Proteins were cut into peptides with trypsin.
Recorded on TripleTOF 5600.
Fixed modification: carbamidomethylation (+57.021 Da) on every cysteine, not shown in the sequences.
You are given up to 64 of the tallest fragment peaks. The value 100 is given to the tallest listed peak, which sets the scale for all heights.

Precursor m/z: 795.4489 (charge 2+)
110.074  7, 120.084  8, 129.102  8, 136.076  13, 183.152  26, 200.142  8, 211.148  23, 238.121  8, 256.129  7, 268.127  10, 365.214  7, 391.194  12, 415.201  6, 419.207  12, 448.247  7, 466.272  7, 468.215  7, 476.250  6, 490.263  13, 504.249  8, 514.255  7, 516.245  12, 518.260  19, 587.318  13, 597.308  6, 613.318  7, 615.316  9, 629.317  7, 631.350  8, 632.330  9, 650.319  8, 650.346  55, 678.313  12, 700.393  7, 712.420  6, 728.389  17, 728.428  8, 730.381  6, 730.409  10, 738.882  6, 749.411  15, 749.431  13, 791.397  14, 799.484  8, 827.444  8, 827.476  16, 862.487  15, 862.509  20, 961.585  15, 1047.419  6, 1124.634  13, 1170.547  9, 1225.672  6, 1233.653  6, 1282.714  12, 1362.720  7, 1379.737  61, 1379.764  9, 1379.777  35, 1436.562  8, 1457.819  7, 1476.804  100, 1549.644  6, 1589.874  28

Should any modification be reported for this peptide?
The answer is no.

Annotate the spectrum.
650.35 → y6
749.41 → y7
862.51 → y8
961.59 → y9
1282.71 → y12
1379.76 → y13
1476.80 → y14
211.15 → b2
365.21 → b4
466.27 → b5
629.32 → b6
728.39 → b7
1124.63 → b11
1225.67 → b12
129.10 → y1-H2O
632.33 → y6-H2O
1362.72 → y13-NH3
730.41 → y14-NH3++
448.25 → b5-H2O
183.15 → a2
256.13 → internal PGT
516.25 → internal PPGTY
518.26 → internal PGTYV
615.32 → internal PPGTYV
136.08 → imm. Y

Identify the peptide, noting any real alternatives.
LPPGTYVIVPSTFAK
Confidence in the match: 0.99

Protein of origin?
Calpain-A (TcWFU_008228, A0ABR4QSJ8, Taenia crassiceps), residues 509 to 523; it is shared, with other genes numbering 1.

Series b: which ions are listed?
b2, b4, b5, b6, b7, b11 and b12.